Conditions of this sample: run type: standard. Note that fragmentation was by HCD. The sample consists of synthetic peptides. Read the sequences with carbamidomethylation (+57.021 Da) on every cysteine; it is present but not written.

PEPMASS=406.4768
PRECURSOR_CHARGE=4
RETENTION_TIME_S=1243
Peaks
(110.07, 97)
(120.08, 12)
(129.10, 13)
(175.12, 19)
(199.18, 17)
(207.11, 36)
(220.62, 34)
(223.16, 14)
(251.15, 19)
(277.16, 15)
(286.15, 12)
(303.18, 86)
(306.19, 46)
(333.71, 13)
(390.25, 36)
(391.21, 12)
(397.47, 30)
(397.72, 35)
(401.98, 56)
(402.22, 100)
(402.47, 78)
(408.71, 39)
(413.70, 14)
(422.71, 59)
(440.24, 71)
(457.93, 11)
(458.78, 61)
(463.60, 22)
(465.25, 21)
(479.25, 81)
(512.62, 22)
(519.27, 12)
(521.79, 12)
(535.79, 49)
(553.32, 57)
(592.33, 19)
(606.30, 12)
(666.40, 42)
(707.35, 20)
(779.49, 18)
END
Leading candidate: SFRQSTHLILHQR
How sure: 99%
Mods: none; Chemical formula: C71H115N25O19; Theoretical neutral mass: 1621.8801 Da; Intensity explained: 87%; Measured neutral mass: 1621.878 Da; Residues the ladder does not order: none
Annotation:
| m/z | ion |
|---|---|
| 175.12 | y(1) |
| 303.18 | y(2) |
| 440.24 | y(3) |
| 220.62 | y(3)^2+ |
| 553.32 | y(4) |
| 277.16 | y(4)^2+ |
| 666.40 | y(5) |
| 333.71 | y(5)^2+ |
| 779.49 | y(6) |
| 390.25 | y(6)^2+ |
| 458.78 | y(7)^2+ |
| 306.19 | y(7)^3+ |
| 463.60 | y(11)^3+ |
| 512.62 | y(12)^3+ |
| 391.21 | b(3) |
| 519.27 | b(4) |
| 606.30 | b(5) |
| 707.35 | b(6) |
| 422.71 | b(7)^2+ |
| 479.25 | b(8)^2+ |
| 535.79 | b(9)^2+ |
| 592.33 | b(10)^2+ |
| 286.15 | y(2)-NH3 |
| 413.70 | b(7)-H2O^2+ |
| 207.11 | a(2) |
| 401.98 | parent-H2O^4+ |
| 402.22 | parent-NH3^4+ |
| 223.16 | int. HL-CO |
| 251.15 | int. HL |
| 110.07 | imm(H) |
| 120.08 | imm(F) |
| 402.47 | parent-NH3^4+ isotope |